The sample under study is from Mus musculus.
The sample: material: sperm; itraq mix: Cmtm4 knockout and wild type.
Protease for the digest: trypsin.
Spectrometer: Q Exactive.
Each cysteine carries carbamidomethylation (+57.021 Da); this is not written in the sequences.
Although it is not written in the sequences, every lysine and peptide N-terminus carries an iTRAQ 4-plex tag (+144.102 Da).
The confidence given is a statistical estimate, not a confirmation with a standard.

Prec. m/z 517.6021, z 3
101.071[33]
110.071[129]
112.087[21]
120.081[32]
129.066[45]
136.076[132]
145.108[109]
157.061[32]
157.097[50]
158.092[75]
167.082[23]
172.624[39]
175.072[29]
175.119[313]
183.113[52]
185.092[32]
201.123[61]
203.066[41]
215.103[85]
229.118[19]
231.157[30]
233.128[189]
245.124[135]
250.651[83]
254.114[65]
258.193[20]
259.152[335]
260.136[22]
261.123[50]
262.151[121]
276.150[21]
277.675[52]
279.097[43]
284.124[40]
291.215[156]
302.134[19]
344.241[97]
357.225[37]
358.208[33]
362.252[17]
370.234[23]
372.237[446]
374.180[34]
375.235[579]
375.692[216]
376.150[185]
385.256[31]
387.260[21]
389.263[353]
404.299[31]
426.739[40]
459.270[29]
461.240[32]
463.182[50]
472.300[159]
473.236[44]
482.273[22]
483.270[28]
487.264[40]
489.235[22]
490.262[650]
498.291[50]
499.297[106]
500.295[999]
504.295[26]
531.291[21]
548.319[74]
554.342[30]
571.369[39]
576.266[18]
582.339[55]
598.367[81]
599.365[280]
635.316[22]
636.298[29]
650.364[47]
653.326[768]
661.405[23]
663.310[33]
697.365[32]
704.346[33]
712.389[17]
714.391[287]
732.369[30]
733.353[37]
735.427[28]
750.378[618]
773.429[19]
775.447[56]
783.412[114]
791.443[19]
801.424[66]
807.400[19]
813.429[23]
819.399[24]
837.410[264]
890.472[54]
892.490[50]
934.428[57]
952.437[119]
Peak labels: y1 at 175.119 | y2 at 262.151 | y3 at 375.235 | y4 at 490.262 | y5 at 653.326 | y6 at 750.378 | y6 2+ at 375.692 | y7 at 837.410 | y8 at 952.437 | b1 at 259.152 | b2 at 372.237 | b3 at 500.295 | b4 at 599.365 | b5 at 714.391 | b6 at 801.424 | y1-NH3 at 158.092 | y2-NH3 at 245.124 | y3-H2O at 357.225 | y3-NH3 at 358.208 | y4-NH3 at 473.236 | y5-H2O at 635.316 | y5-NH3 at 636.298 | y6-H2O at 732.369 | y6-NH3 at 733.353 | y7-H2O at 819.399 | y8-H2O at 934.428 | b3-NH3 at 483.270 | b4-NH3 at 582.339 | b5-NH3 at 697.365 | b6-H2O at 783.412 | a1 at 231.157 | a2 at 344.241 | a3 at 472.300 | a4 at 571.369 | a6 at 773.429 | SP-CO internal at 157.097 | SP-H2O internal at 167.082 | DS-CO internal at 175.072 | IS-H2O internal at 183.113 | SP internal at 185.092 | IS internal at 201.123 | DS internal at 203.066 | VD internal at 215.103 | DI internal at 229.118 | PY-CO internal at 233.128 | PY internal at 261.123 | YD internal at 279.097 | VDS-H2O internal at 284.124 | VDS internal at 302.134 | PYD internal at 376.150 | DSPY internal at 463.182 | PYDI internal at 489.235 | PYDIS internal at 576.266 | immonium Q at 101.071 | immonium R-NH3 at 112.087 | immonium Y at 136.076 | intact tag at 145.108
Ranking: {"NIQVDSPYDISR": "99%"}
Modifications: only the fixed ones | Monoisotopic mass: 1549.7858 Da | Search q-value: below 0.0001 | From protein: Dolichyl-diphosphooligosaccharide--protein glycosyltransferase subunit 1 (Rpn1, Q91YQ5) | Location: 381-392 | Order not shown by the fragments: none